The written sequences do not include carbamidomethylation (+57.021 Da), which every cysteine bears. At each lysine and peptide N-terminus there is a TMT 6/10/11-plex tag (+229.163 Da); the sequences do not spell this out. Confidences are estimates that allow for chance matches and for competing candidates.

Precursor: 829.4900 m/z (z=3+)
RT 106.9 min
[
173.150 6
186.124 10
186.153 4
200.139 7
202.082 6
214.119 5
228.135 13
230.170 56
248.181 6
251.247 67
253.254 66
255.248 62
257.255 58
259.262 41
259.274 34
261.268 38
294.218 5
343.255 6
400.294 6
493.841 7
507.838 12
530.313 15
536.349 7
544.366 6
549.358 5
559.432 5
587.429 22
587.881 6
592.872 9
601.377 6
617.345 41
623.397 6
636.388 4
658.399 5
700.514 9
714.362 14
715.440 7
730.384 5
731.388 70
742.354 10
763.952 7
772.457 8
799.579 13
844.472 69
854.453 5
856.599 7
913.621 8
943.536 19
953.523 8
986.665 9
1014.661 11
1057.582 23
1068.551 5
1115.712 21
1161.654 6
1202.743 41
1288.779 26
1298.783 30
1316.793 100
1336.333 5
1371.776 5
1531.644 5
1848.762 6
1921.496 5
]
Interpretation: KIVGGTTSNINVLNSN[Ammonia-loss]GK, 70%
What each peak is:
[
173.150 6 "none"
186.124 10 "int(NV-CO)"
186.153 4 "none"
200.139 7 "int(NI-CO)"
202.082 6 "int(SN)"
214.119 5 "int(NV)"
228.135 13 "int(NI)"
230.170 56 "tag ion"
248.181 6 "none"
251.247 67 "none"
253.254 66 "none"
255.248 62 "none"
257.255 58 "none"
259.262 41 "none"
259.274 34 "none"
261.268 38 "none"
294.218 5 "b1 2+"
343.255 6 "none"
400.294 6 "b3 2+"
493.841 7 "none"
507.838 12 "b6 2+"
530.313 15 "y3"
536.349 7 "none"
544.366 6 "none"
549.358 5 "b7-H2O 2+"
559.432 5 "a1"
587.429 22 "b1"
587.881 6 "none"
592.872 9 "b8-H2O 2+"
601.377 6 "none"
617.345 41 "y4"
623.397 6 "none"
636.388 4 "none"
658.399 5 "none"
700.514 9 "b2"
714.362 14 "y5-NH3"
715.440 7 "b10 2+"
730.384 5 "none"
731.388 70 "y5"
742.354 10 "none"
763.952 7 "b11-NH3 2+"
772.457 8 "b11 2+"
799.579 13 "b3"
844.472 69 "y6"
854.453 5 "none"
856.599 7 "b4"
913.621 8 "b5"
943.536 19 "y7"
953.523 8 "none"
986.665 9 "none"
1014.661 11 "b6"
1057.582 23 "y8"
1068.551 5 "none"
1115.712 21 "b7"
1161.654 6 "none"
1202.743 41 "b8"
1288.779 26 "none"
1298.783 30 "b9-H2O"
1316.793 100 "b9"
1336.333 5 "none"
1371.776 5 "none"
1531.644 5 "none"
1848.762 6 "none"
1921.496 5 "none"
]

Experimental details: Material from Mytilus galloprovincialis was analysed. Experimental condition: material: oocytes; multiplexed conditions: seawater control, DMSO 1.5 M, ethylene glycol 1.5 M, each cryoprotectant with flash freezing or monitored slow freezing; fraction: 7. Digested with trypsin. Run on LTQ Orbitrap Elite.